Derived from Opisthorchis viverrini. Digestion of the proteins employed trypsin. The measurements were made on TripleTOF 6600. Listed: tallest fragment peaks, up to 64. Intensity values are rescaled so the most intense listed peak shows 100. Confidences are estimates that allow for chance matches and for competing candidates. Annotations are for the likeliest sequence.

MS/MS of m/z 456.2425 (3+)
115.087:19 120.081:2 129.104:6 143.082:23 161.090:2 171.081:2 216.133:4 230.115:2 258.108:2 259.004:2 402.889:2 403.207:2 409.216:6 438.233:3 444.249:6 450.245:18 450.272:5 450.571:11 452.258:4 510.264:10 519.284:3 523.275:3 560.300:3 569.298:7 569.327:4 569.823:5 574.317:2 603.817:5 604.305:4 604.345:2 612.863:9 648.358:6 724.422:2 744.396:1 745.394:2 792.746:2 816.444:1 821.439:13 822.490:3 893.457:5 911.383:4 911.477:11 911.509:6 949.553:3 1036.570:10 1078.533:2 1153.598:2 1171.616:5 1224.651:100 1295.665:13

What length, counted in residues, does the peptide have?
It contains 13 residues.

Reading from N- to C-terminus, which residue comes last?
K (lysine).

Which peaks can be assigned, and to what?
409.216 (y3 +FDK), 510.264 (y4 +T), 821.439 (y7 +PTI), 949.553 (y8 +K), 1036.570 (y9 +S), 569.298 (y10^2 +T), 1224.651 (y11 +S), 1295.665 (y12 +A), 648.358 (y12^2), 143.082 (b2 +AA), 230.115 (b3 +S), 744.396 (b8), 129.104 (y1-H2O), 560.300 (y10-H2O^2), 603.817 (y11-H2O^2), 604.305 (y11-NH3^2), 115.087 (a2), 450.245 (p-H2O^3), 450.571 (p-NH3^3), 216.133 (int(SK)), 120.081 (immonium F)

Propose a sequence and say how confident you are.
* AASTSKPTITFDK (near certain)